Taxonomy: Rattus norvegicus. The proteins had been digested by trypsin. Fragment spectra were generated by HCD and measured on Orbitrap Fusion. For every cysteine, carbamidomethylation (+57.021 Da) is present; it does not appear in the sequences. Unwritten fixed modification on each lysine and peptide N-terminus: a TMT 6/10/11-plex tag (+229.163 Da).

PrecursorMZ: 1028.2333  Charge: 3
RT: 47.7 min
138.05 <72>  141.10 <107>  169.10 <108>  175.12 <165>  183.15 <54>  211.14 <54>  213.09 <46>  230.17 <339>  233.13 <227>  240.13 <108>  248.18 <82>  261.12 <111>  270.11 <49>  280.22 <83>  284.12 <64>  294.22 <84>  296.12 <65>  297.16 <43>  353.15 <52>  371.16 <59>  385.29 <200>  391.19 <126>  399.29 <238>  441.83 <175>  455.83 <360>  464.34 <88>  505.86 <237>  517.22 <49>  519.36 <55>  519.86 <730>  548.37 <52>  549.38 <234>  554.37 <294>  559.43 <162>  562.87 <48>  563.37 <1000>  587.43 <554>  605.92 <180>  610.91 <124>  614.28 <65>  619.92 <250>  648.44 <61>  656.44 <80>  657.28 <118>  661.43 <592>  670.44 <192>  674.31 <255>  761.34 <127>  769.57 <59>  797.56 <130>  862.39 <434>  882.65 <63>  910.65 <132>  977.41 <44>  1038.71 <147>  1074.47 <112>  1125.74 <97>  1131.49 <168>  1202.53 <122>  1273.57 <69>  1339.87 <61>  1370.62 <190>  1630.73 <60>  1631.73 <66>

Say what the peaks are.
175.12 -> y1 +R, 391.19 -> y3 +SE, 674.31 -> y6 +PGE, 761.34 -> y7 +S, 862.39 -> y8 +T, 977.41 -> y9 +D, 1074.47 -> y10 +P, 1131.49 -> y11 +G, 1202.53 -> y12 +A, 1273.57 -> y13 +A, 1370.62 -> y14 +P, 1630.73 -> y16 +PY, 587.43 -> b1 +K, 294.22 -> b1^2, 797.56 -> b3 +PL, 399.29 -> b3^2, 910.65 -> b4 +L, 455.83 -> b4^2, 1038.71 -> b5 +Q, 519.86 -> b5^2, 1125.74 -> b6 +S, 563.37 -> b6^2, 619.92 -> b7^2 +L, 1339.87 -> b8 +T, 670.44 -> b8^2, 657.28 -> y6-NH3, 554.37 -> b6-H2O^2, 610.91 -> b7-H2O^2, 661.43 -> b8-H2O^2, 559.43 -> a1, 769.57 -> a3, 882.65 -> a4, 141.10 -> internal-PA-CO, 169.10 -> internal-PA, 183.15 -> internal-PL-CO, 211.14 -> internal-PL, 213.09 -> internal-PD, 233.13 -> internal-PY-CO, 240.13 -> internal-PAA, 261.12 -> internal-PY, 270.11 -> internal-GPD, 284.12 -> internal-PGE, 297.16 -> internal-PAAG, 371.16 -> internal-GPDT, 230.17 -> cleaved tag, 1631.73 -> y16 M+1

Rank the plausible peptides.
KPLLQSLTLPYPAAGPDTSPGESER
Estimated confidence: near certain
Other contenders: none close

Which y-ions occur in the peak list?
y1, y3, y6, y7, y8, y9, y10, y11, y12, y13, y14 and y16.